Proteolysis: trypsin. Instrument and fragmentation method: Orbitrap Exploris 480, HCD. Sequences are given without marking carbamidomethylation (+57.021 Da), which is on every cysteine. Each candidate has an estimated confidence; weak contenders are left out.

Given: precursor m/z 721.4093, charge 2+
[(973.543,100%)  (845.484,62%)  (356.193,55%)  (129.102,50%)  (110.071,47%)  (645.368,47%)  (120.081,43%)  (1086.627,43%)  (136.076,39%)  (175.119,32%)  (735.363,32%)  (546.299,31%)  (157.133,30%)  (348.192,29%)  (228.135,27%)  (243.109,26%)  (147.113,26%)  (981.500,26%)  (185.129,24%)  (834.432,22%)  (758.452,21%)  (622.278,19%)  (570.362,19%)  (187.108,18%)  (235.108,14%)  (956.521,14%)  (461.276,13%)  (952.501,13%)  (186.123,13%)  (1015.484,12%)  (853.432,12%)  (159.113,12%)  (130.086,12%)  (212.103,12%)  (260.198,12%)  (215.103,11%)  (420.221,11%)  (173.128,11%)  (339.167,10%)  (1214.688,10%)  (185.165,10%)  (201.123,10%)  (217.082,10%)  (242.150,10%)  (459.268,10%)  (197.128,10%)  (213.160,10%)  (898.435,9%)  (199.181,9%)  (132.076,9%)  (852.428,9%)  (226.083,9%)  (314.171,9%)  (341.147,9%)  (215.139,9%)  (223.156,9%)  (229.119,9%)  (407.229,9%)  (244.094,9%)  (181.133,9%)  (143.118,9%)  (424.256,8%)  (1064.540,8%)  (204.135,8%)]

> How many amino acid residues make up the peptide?
Peptide length = 13 residues.

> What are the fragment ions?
{"y1": 175.119, "y4": 459.268, "y5": 546.299, "y6": 645.368, "y7": 758.452, "y8": 845.484, "y9": 973.543, "y10": 1086.627, "y11": 1214.688, "b2": 228.135, "b3": 356.193, "y9-NH3": 956.521, "b3-NH3": 339.167}

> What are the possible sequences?
INQIQSIVSGNLR, 0.99
Looks chimeric with: VDVM[+15.9949]FVISDSSAR (2+, m/z 721.35): b2 215.103, b3 314.171, y4 420.221, y6 622.278, y7 735.363, y8 834.432, y9 981.500